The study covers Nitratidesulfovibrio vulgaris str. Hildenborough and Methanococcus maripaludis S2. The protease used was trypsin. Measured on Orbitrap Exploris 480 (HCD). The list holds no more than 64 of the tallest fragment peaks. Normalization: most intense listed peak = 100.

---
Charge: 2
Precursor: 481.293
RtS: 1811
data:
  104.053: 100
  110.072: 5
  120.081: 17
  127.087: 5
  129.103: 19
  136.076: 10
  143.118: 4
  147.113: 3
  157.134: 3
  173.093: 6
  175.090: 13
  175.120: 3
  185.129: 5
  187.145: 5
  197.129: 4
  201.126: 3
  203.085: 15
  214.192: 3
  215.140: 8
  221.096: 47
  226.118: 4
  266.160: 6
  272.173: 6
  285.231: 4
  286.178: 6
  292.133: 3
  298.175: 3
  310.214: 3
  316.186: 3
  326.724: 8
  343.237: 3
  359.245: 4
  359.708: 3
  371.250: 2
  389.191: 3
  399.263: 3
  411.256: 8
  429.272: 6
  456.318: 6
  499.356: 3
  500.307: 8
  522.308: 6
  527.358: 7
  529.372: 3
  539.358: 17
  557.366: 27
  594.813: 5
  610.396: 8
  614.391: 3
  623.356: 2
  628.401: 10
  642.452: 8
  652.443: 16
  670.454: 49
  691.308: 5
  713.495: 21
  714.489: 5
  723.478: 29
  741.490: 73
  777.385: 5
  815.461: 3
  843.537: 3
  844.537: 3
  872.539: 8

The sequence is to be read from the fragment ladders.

The neutral mass calculated from the precursor m/z 481.293 and charge 2+ is 960.571 Da.

Series: b; read from: N-terminus; start: a proton (1.007):
b? 343.237: +342.230 = a gap that this step does not resolve
b? 456.318: +113.081 = L/I
b? 557.366: +101.048 = T
b? 670.454: +113.088 = L/I
b? 741.490: +71.036 = A
b? 872.539: +131.049 = M
End of the b ladder to MH+ - H2O: 71.03 = A

Together the steps give {342.230}LTLAMA, with each open stretch written as its mass. Each L may be isoleucine.

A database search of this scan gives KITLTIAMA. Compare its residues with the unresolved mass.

342.230 = KIT (calculated 342.227)
Total: 960.568 Da calculated, 960.571 Da from the precursor.

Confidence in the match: high
Fragment matches: imm(M) = 104.053, b(7) = 741.490, b(6) = 670.454, y(2) = 221.096, b(7)-H2O = 723.478, b(5) = 557.366, a(7) = 713.495, b(5)-H2O = 539.358, b(6)-H2O = 652.443, y(2)-H2O = 203.085, b(6)-H2O++ = 326.724, internal IT = 215.140, b(8) = 872.539, internal TIA = 286.178, b(4) = 456.318, internal ITLT = 429.272, internal IT-CO = 187.145, internal IA = 185.129, internal IT-H2O = 197.129, a(5) = 529.372, internal IA-CO = 157.134, a(2) = 214.192, internal TLT-H2O = 298.175, y(3) = 292.133, y(8)-H2O = 815.461, internal LTIA = 399.263, a(8) = 844.537, internal TLT = 316.186, b(3) = 343.237, b(7)++ = 371.250